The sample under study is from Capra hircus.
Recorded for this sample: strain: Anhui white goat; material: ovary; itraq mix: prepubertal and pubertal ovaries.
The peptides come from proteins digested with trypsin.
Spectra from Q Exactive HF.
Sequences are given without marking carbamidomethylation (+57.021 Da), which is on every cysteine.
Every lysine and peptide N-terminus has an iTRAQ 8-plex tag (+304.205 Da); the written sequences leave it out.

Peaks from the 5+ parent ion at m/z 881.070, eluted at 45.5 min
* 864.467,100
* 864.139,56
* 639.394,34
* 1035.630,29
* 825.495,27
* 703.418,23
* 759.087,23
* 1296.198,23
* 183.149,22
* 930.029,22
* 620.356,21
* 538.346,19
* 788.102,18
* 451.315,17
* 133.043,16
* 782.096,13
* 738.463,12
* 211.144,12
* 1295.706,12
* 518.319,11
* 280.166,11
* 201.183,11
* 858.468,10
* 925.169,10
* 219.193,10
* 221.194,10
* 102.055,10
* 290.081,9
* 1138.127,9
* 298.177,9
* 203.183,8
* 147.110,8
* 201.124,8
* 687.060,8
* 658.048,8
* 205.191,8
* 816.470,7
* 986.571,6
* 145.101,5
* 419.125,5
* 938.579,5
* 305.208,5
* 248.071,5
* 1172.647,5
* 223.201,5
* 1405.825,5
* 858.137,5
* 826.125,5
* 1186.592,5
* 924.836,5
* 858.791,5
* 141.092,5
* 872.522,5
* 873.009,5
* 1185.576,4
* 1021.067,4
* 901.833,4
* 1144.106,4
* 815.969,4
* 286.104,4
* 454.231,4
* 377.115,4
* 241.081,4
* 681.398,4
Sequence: SREPQAKPQLDLSTDSLDLSCEEGTPLSVTSK
How sure: 0.99
PTMs: only the fixed ones; Molecular formula: C166[13C]21H314N49[15N]3O66S; Calculated mass: 4400.3149 Da; Matched intensity: 79%; Bond coverage: 17 of 31; Observed mass: 4400.314 Da; Order not fixed by the main ion series: S1-K7, P8-Q9, T14-D15, L17-D18, S20-T25
Fragment assignments: 102.06 imm(E) | 133.04 imm(C(cam)) | 183.15 internal-PL-CO | 201.12 internal-LS | 211.14 internal-PL | 248.07 internal-SC | 280.17 internal-PLS-H2O | 290.08 internal-CE | 298.18 internal-PLS | 419.13 internal-CEE | 451.32 y1 | 454.23 internal-PQLD | 518.32 y7^2 | 538.35 y2 | 620.36 b11^3 | 639.39 y3 | 658.05 b12^3 | 687.06 b13^3 | 703.42 b7^2 | 738.46 y4 | 759.09 b15^3 | 788.10 b16^3 | 815.97 b9^2 | 816.47 b9^2 iso1 | 825.50 y5 | 864.14 b18^3 | 864.47 b18^3 iso1 | 872.52 b10^2 | 901.83 b19^3 | 930.03 b11^2 | 938.58 y6 | 986.57 b12^2 | 1035.63 y7 | 1138.13 b15^2 | 1172.65 b16-H2O^2 | 1295.71 b18^2 | 1296.20 b18^2 iso1 | 1405.83 b7